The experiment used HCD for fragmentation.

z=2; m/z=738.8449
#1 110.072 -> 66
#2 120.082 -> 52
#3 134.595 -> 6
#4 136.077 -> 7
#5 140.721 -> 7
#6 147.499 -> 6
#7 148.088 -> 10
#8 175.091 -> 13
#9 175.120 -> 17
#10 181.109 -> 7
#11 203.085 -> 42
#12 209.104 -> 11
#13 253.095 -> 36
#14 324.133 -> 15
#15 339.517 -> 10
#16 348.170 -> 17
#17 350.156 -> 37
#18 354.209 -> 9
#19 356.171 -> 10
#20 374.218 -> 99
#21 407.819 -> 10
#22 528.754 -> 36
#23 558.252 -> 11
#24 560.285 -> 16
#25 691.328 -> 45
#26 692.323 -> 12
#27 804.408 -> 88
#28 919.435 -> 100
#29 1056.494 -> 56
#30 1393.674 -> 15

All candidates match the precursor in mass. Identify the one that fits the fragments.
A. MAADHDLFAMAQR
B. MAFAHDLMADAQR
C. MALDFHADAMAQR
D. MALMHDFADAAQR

Which one? B, MAFAHDLMADAQR.

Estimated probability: 0.99
Annotation: immonium H (110.07), immonium F (120.08), a2+ (175.09), y1+ (175.12), int. AH-CO (181.11), b2+ (203.09), int. AH (209.10), int. HD (253.10), int. AHD (324.13), b3+ (350.16), int. FAH (356.17), y3+ (374.22), y9++ (528.75), b5+ (558.25), y5+ (560.29), y6+ (691.33), y7+ (804.41), y8+ (919.44), y9+ (1056.49)